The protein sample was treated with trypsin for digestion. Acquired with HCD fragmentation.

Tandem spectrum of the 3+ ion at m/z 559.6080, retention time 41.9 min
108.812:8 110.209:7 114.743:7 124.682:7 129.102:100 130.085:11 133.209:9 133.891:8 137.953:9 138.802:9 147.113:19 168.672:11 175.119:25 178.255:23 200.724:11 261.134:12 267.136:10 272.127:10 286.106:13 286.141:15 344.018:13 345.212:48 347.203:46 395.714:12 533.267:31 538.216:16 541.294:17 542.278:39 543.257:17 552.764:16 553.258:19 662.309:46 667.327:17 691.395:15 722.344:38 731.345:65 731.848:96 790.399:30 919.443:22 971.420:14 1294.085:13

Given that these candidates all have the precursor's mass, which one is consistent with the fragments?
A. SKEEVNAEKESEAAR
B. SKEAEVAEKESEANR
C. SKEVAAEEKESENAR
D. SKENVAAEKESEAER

Option: A; peptide: SKEEVNAEKESEAAR.

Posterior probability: 99%
Peak annotations: 731.85 -> y13^2 iso1, 731.35 -> y13^2, 662.31 -> y6, 722.34 -> y13-H2O^2, 533.27 -> y5, 790.40 -> y7, 175.12 -> y1, 919.44 -> y8, 552.76 -> y10^2, 395.71 -> y7^2, 267.14 -> y5^2